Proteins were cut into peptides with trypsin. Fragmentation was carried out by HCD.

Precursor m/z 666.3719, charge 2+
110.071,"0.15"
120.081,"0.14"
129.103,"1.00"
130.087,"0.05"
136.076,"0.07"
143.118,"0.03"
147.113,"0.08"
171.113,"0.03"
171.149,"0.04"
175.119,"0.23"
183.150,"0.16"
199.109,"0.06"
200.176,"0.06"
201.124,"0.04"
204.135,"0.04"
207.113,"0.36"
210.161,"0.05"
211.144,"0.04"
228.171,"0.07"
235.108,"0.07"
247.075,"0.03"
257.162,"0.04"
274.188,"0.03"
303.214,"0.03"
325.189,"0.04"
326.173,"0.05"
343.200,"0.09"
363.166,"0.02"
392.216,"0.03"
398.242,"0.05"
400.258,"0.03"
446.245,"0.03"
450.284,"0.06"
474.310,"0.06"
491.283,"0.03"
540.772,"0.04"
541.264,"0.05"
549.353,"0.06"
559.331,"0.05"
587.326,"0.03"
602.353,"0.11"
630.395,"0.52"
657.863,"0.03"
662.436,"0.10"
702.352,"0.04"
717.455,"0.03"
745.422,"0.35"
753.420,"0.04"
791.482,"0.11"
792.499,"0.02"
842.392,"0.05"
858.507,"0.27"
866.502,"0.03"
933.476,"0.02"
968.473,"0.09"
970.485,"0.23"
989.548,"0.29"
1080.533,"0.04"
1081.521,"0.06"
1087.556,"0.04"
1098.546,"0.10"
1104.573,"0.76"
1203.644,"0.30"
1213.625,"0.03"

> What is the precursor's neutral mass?
Using (m/z − 1.00728) × 2, the mass is 1330.729 Da.

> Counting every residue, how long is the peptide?
Peptide length = 12 residues.

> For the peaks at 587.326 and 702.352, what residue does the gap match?
gap=115.026; residue=aspartate (D); residue mass=115.027

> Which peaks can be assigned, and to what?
{"175.119": "y1 +R", "274.188": "y2 +V", "630.395": "y6", "745.422": "y7 +D", "858.507": "y8 +L", "989.548": "y9 +M", "1104.573": "y10 +D", "1203.644": "y11 +V", "228.171": "b2 +KV", "343.200": "b3 +D", "587.326": "b5 +ML", "702.352": "b6 +D", "257.162": "y2-NH3", "1087.556": "y10-NH3", "210.161": "b2-H2O", "211.144": "b2-NH3", "325.189": "b3-H2O", "326.173": "b3-NH3", "200.176": "a2", "559.331": "a5", "657.863": "parent-NH3++", "201.124": "int(VT)", "247.075": "int(DM)"}

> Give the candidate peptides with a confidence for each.
KVDMLDGVTVVR, 99%

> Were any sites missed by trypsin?
Total missed: 1 (after K1).

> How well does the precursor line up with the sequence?
m/z calculated: 666.3712. Resulting error: +1.0 ppm.